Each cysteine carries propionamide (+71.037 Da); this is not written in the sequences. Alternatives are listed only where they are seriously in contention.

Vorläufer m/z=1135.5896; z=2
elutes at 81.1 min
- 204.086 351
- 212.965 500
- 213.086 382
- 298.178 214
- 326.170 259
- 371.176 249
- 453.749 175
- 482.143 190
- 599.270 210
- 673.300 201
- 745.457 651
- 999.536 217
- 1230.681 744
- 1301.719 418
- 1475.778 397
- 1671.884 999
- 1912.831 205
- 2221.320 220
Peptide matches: {"WSPDLPVCAPITCPPPPIPK": "90%"}
PTMs: only the fixed ones; Calculated mass: 2269.1639 Da; Precursor mass error: +0.3 ppm; Share of listed intensity explained: 65%; Bonds covered: 6 of 19; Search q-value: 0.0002; From protein: Beta-2-glycoprotein 1 (APOH, P17690); Protein positions: 130-149; Organism: Bos taurus; Residues the ladder does not order: W1-P3, D4-L5, P6-V7, P10-C13, P14-K20
Fragment ions: 213.086 [internal PD]; 326.170 [internal PDL]; 371.176 [b3]; 599.270 [b5]; 745.457 [y7]; 1230.681 [y11]; 1301.719 [y12]; 1475.778 [y13]; 1671.884 [y15]

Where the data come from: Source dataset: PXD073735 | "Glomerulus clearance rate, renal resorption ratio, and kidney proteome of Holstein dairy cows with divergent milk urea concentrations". The sample material stems from Bos taurus. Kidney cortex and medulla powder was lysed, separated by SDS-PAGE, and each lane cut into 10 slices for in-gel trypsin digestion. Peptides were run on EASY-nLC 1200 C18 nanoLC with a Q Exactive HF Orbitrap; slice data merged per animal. Sample conditions: strain: German Holstein; material: kidney cortex and medulla; medium: total mixed ration, 15% crude protein. The digesting enzyme was trypsin. Run on Q Exactive HF.